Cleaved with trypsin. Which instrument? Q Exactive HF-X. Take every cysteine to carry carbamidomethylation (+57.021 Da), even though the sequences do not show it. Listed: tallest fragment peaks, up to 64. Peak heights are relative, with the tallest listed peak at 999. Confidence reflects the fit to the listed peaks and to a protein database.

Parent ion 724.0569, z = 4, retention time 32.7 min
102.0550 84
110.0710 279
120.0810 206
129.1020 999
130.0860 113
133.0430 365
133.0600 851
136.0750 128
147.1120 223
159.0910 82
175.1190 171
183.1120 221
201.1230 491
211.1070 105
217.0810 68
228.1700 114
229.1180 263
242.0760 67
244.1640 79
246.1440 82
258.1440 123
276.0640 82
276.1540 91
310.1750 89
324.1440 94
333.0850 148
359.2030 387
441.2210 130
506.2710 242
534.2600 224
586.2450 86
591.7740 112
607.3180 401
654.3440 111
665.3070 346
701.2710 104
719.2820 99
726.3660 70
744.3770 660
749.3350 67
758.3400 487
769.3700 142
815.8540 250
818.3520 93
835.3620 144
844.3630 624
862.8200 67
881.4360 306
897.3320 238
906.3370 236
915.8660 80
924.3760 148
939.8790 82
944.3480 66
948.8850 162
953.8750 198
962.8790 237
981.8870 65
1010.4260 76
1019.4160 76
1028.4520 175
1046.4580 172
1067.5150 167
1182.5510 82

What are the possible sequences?
EVVKSEDGSDCGDADFDWHHTFPSR
How sure: almost certain

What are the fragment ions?
175.12 is y1 +R, 359.20 is y3 +PS, 506.27 is y4 +F, 607.32 is y5 +T, 744.38 is y6 +H, 881.44 is y7 +H, 441.22 is y7^2+, 1067.52 is y8 +W, 534.26 is y8^2+, 1182.55 is y9 +D, 591.77 is y9^2+, 665.31 is y10^2+ +F, 758.34 is y12^2+ +AD, 815.85 is y13^2+ +D, 844.36 is y14^2+ +G, 924.38 is y15^2+ +C, 981.89 is y16^2+ +D, 229.12 is b2 +EV, 1046.46 is b10, 726.37 is y6-H2O, 749.34 is y12-H2O^2+, 835.36 is y14-H2O^2+, 915.87 is y15-NH3^2+, 211.11 is b2-H2O, 310.18 is b3-H2O, 654.34 is b6-H2O, 769.37 is b7-H2O, 1028.45 is b10-H2O, 102.06 is a1, 201.12 is a2, 217.08 is int(SE), 228.17 is int(VK), 276.06 is int(DC), 324.14 is int(WH), 333.09 is int(DCG), 110.07 is immonium H, 120.08 is immonium F, 133.04 is immonium C(cam), 159.09 is immonium W

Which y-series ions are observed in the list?
y1, y3, y4, y5, y6, y7, y8, y9, y10, y12, y13, y14, y15 and y16.

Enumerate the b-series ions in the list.
b2 and b10.